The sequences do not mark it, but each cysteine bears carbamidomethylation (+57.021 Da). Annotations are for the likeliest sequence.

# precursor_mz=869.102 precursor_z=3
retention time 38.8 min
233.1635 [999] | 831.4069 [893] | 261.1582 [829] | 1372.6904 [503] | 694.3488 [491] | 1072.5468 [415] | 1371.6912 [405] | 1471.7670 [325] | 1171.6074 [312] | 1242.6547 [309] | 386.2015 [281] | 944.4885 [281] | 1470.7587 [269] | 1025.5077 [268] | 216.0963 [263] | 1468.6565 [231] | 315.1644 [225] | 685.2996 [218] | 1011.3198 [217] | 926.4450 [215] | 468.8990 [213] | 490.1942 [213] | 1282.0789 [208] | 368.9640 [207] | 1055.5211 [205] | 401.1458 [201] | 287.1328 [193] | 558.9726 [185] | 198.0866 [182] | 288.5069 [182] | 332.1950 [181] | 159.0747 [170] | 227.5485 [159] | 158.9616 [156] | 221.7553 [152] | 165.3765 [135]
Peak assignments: int(AS) = 159.07; int(SQ-H2O) = 198.09; int(SQ) = 216.10; a(2) = 233.16; b(2) = 261.16; int(ASQ) = 287.13; int(SQV) = 315.16; b(3) = 332.20; int(ASQV) = 386.20; y(7) = 694.35; y(8) = 831.41; y(9) = 944.49; y(10)-NH3 = 1055.52; y(10) = 1072.55; y(11) = 1171.61; y(12) = 1242.65; y(13) = 1371.69; y(13) isotope = 1372.69; y(14) = 1470.76; y(14) isotope = 1471.77
Possible identities:
#1 LFASQVAMDTAVEAVQIHGGNGYVK | good
Monoisotopic mass: 2604.3006 Da; Protein: Cyclohex-1-ene-1-carbonyl-CoA dehydrogenase (Fjoh_0455, A5FMS2); Residues: 321-345; Precursor neutral mass: 2604.284 Da

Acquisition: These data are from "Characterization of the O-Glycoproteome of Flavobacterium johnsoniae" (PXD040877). Source species: Flavobacterium johnsoniae UW101. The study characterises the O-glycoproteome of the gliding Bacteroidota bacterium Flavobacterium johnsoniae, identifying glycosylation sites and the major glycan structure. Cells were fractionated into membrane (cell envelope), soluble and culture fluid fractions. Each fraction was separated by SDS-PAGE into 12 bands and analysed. The sample: strain: UW101; material: soluble fraction; extract: SDS-PAGE gel bands, trypsin digest. The digesting enzyme was trypsin. Which instrument? Orbitrap Fusion Lumos.